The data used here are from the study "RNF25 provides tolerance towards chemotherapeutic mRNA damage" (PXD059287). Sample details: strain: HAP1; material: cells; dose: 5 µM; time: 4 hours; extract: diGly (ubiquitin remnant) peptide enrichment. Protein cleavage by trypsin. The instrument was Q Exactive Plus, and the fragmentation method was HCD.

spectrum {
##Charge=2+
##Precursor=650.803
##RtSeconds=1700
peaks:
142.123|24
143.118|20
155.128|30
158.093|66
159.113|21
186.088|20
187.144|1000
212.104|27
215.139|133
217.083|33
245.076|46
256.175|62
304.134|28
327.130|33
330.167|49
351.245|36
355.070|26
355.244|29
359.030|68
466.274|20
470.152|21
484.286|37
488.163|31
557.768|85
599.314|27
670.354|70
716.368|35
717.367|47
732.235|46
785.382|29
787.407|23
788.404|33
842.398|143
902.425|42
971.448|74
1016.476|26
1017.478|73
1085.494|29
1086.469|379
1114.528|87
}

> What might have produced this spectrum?
TIDEGDADEVTK[Label:13C(6)15N(2)] (confidence 0.99)

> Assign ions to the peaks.
155.128 [y1]; 187.144 [a2]; 215.139 [b2]; 217.083 [int. DE-CO]; 245.076 [int. DE]; 256.175 [y2]; 330.167 [b3]; 355.244 [y3]; 466.274 [y4-H2O]; 484.286 [y4]; 599.314 [y5]; 670.354 [y6]; 785.382 [y7]; 842.398 [y8]; 971.448 [y9]; 1086.469 [y10]

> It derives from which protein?
Lysine-specific demethylase 3B (KDM3B, Q7LBC6), residues 1589 to 1600.